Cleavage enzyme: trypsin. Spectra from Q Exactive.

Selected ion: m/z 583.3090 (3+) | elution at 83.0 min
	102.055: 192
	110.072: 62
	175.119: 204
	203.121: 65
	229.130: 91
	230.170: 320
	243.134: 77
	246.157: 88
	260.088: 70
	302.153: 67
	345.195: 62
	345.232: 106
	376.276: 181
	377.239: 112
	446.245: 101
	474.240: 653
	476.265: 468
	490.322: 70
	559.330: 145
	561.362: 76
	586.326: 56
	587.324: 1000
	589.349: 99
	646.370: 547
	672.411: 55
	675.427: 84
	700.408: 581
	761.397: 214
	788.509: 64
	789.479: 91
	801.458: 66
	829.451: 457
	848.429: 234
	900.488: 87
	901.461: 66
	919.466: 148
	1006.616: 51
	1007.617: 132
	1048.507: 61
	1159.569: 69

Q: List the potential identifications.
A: [+229.1629]-DEILEASDGIMVAR
Confidence in the match: 99%

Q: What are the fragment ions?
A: 587.324 -> b3, 474.240 -> b2, 700.408 -> b4, 646.370 -> y6, 476.265 -> y4, 829.451 -> b5, 230.170 -> intact tag, 848.429 -> y8, 761.397 -> y7, 175.119 -> y1, 102.055 -> immonium E, 919.466 -> y9, 559.330 -> a3, 446.245 -> a2, 589.349 -> y5, 229.130 -> y2-NH3, 246.157 -> y2, 900.488 -> b6, 243.134 -> internal EI, 260.088 -> internal SDG, 1159.569 -> b9, 302.153 -> internal GIM, 901.461 -> y9-H2O, 801.458 -> a5, 345.195 -> b1, 1048.507 -> y10, 672.411 -> a4

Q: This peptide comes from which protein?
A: Pyruvate kinase PKM (Pkm, P52480), residues 281 to 294.

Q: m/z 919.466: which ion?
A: The peak at m/z 919.466 is the ion y9, which here means the last 9 residues (ASDGIMVAR), charge 1+.